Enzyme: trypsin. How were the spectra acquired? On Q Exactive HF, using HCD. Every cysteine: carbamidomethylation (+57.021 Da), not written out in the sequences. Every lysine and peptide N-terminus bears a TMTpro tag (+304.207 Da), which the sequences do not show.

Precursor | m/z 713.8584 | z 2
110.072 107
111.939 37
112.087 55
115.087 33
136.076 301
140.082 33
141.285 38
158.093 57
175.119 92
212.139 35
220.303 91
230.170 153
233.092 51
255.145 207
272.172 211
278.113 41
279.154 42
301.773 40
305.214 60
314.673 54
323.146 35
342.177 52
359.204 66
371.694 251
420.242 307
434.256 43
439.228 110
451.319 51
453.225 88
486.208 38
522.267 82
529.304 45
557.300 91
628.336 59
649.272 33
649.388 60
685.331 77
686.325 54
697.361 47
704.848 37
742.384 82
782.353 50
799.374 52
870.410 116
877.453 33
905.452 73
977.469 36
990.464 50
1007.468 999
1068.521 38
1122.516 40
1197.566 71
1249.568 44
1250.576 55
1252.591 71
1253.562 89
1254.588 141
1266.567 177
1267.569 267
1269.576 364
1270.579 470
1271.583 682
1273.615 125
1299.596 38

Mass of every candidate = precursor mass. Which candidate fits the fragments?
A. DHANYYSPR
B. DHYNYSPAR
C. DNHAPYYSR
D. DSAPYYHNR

Option A. Matching the b and y ions to the spectrum gives 16 for A, 6 for B, 7 for C and 4 for D.

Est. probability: 0.99
What each peak is: y1 175.119, y2 272.172, y3 359.204, y4 522.267, y5 685.331, y6 799.374, y7 870.410, y8 1007.468, b1 420.242, b2 557.300, b3 628.336, b4 742.384, b4++ 371.694, b5 905.452, b5++ 453.225, b8 1252.591, y1-NH3 158.093, y2-NH3 255.145, y3-NH3 342.177, y6-NH3 782.353, a2 529.304, a5 877.453, precursor-H2O++ 704.848, internal NY 278.113, internal HAN 323.146, internal HANY 486.208, H immonium 110.072, R-NH3 immonium 112.087, Y immonium 136.076, whole tag 305.214